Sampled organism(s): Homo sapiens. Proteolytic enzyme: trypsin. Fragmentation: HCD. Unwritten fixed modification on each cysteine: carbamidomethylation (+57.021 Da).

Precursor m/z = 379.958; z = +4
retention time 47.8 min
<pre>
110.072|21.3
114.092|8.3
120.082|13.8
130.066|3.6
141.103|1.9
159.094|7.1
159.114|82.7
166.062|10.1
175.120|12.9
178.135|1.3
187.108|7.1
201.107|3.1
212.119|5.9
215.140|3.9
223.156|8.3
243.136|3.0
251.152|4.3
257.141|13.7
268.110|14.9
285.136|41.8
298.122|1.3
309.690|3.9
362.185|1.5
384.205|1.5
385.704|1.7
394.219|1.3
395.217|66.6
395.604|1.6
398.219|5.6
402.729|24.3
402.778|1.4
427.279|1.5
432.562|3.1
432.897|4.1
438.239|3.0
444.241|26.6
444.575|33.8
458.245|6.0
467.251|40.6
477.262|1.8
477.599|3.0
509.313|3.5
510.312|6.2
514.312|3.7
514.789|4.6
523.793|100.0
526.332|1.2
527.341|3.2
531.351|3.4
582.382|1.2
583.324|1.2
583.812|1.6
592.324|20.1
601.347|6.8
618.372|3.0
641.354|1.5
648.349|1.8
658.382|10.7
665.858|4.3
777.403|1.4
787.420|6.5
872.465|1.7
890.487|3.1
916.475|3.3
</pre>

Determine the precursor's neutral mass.
The calculation (m/z − 1.00728) × 4 returns 1515.803 Da.

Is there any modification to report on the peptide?
No, there is none to report.

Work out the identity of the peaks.
y1 +R 175.120; y5 618.372; y5++ 309.690; y6++ +W 402.729; y7++ +E 467.251; y8++ +I 523.793; y9++ +H 592.324; y9+++ 395.217; y10++ +F 665.858; y10+++ 444.241; y11+++ +V 477.262; b2 +SV 187.108; y3-NH3 427.279; y4-NH3 514.312; y5-NH3 601.347; y6-NH3 787.420; y6-NH3++ 394.219; y7-NH3 916.475; y7-H2O++ 458.245; y8-H2O++ 514.789; y9-H2O++ 583.324; y9-NH3++ 583.812; a2 159.114; int(IE-CO) 215.140; int(HI-CO) 223.156; int(IE) 243.136; int(HI) 251.152; int(FH-CO) 257.141; int(FH) 285.136; int(VFH) 384.205; int(FHI) 398.219; H immonium 110.072; F immonium 120.082; W immonium 159.094; y10+++ isotope 444.575; y11+++ isotope 477.599

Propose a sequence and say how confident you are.
1) SVFHIEWSSIRR (prob. 0.99)

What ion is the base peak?
For m/z 523.793, the assignment is y8++: the last 8 residues (IEWSSIRR), charge 2+.

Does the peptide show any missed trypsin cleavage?
After R11; 1 in total.